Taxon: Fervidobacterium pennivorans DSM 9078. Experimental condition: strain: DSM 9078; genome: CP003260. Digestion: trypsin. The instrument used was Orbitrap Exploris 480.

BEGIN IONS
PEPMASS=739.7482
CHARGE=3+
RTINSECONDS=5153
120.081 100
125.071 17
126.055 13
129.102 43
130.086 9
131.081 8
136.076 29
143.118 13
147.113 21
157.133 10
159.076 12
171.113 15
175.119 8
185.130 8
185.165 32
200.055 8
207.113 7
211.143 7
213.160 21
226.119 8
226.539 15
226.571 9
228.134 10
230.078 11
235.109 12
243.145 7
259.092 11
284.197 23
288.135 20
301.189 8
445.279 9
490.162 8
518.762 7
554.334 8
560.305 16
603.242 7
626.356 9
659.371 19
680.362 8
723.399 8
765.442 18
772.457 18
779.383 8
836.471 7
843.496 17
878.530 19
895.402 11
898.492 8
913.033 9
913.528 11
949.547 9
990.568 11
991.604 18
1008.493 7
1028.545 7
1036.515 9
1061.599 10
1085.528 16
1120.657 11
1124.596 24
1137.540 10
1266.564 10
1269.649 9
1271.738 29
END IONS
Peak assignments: 147.11 y1 +K; 445.28 y4 +ANI; 560.31 y5 +D; 659.37 y6 +V; 772.46 y7 +L; 843.50 y8 +A; 990.57 y9 +F; 1061.60 y10 +A; 1271.74 y12 +PI; 913.03 y17++; 159.08 b2 +GT; 723.40 b14++; 129.10 y1-H2O; 130.09 y1-NH3; 288.14 b3-H2O; 131.08 a2; 284.20 internal-ALV; 554.33 internal-PTLNK; 120.08 imm F; 913.53 y17++ isotope
Top hit: GTFSPTLNKPIAFALVDANIK - secure
PTMs: none; Calculated mass: 2216.2205 Da; Error: +1.0 ppm; Intensity explained: 43%; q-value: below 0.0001; Source protein: Aminomethyltransferase (gcvT, H9UCE8); Taxon: Fervidobacterium pennivorans; Peptide ends: one end was not made by the enzyme; Order not shown by the fragments: G1-T2, F3-S4, P5-K9, P10-I11, A18-I20